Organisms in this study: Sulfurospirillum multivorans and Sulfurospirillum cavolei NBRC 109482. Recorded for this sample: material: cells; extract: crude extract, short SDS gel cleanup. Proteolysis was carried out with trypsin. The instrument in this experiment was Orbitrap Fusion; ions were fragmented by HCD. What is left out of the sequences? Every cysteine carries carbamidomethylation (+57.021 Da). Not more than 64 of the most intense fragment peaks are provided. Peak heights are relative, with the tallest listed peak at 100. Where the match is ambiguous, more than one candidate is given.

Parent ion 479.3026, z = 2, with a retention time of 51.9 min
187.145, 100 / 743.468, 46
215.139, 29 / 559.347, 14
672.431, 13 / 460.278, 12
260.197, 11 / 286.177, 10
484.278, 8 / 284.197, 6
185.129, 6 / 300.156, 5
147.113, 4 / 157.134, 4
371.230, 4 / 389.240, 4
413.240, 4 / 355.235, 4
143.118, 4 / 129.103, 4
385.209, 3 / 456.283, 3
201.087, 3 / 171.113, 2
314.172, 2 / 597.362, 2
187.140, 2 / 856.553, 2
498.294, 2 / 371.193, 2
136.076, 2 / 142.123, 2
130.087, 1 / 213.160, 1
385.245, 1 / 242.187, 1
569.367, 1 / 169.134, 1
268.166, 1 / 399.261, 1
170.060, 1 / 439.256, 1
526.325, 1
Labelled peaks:
- 147.113: y1 +K
- 260.197: y2 +L
- 389.240: y3 +E
- 460.278: y4 +A
- 559.347: y5 +V
- 672.431: y6 +L
- 743.468: y7 +A
- 856.553: y8 +L
- 215.139: b2 +TL
- 286.177: b3 +A
- 399.261: b4 +L
- 569.367: b6 +VA
- 129.103: y1-18
- 130.087: y1-17
- 242.187: y2-18
- 371.230: y3-18
- 268.166: b3-18
- 187.145: a2
- 143.118: int VA-28
- 157.134: int LA-28
- 171.113: int VA
- 185.129: int LA
- 201.087: int AE
- 213.160: int LV
- 284.197: int ALV
- 300.156: int VAE
- 314.172: int AEL
- 355.235: int ALVA
- 413.240: int LVAE
Peptide: TLALVAELK
Probability correct: 0.99
Elemental formula: C44H80N10O13 | Theoretical neutral mass: 956.5906 Da | Error: +0.0 ppm | Matched intensity: 91% | Protein: Trigger factor (tig, A0AA86APX4) | Residues: 146-154 | Neutral mass: 956.591 Da | Stretches of unproven order: none